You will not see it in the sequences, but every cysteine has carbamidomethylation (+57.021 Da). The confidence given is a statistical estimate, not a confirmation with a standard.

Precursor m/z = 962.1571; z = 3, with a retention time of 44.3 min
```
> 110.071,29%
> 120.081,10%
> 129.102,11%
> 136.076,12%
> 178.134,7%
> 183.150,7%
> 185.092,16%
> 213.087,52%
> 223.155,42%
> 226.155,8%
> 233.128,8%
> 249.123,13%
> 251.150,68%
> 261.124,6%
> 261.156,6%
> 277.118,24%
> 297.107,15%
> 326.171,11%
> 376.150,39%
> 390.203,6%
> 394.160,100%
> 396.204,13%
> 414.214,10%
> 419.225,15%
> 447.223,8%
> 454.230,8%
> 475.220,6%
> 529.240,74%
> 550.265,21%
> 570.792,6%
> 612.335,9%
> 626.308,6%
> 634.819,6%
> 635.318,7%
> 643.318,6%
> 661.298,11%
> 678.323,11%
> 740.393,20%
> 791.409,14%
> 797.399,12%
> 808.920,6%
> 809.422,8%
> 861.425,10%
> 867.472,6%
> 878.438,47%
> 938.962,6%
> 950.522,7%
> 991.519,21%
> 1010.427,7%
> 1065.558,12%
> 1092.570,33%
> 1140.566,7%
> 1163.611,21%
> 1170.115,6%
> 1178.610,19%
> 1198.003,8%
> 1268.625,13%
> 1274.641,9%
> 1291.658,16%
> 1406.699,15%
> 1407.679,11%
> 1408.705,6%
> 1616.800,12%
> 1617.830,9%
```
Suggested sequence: HLYDPKLGTDQPLDQATISLQMGTNK (secure, 99%)
Mods: none
Molecular formula: C125H202N34O42S
Theoretical neutral mass: 2883.4437 Da
Explained intensity: 71%
Bonds covered: 17 of 25
Protein match: Calponin-1 (CNN1, P51911)
Residues: 187-212
Species: Homo sapiens
Measured neutral mass: 2883.449 Da
Stretches of unproven order: H1-L2, P5-L7, G8-D10, P12-L13, G23-T24, N25-K26
What each peak is: Imm-H 110.071 | y1-H2O 129.102 | Imm-Y 136.076 | internal DP-CO 185.092 | internal DP 213.087 | a2 223.155 | internal PK 226.155 | b2 251.150 | y2 261.156 | internal PLD 326.171 | internal YDP 376.150 | y7^2 396.204 | b3 414.214 | y4 419.225 | internal DQPL 454.230 | b4 529.240 | y5 550.265 | b10^2 570.792 | internal PKLGTD 612.335 | b11-NH3^2 626.308 | b11^2 634.819 | b11^2 M+1 635.318 | y6-NH3 661.298 | y6 678.323 | y7 791.409 | b14^2 797.399 | y15^2 808.920 | y15^2 M+1 809.422 | b15^2 861.425 | b7 867.472 | y8 878.438 | b17-NH3^2 938.962 | y9 991.519 | y10 1092.570 | b10 1140.566 | y11 1163.611 | y22^2 1178.610 | b11 1268.625 | y12-NH3 1274.641 | y12 1291.658 | y13 1406.699

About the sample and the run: Sample origin: Homo sapiens. For digestion, trypsin was used. The technique used to fragment the peptides was HCD.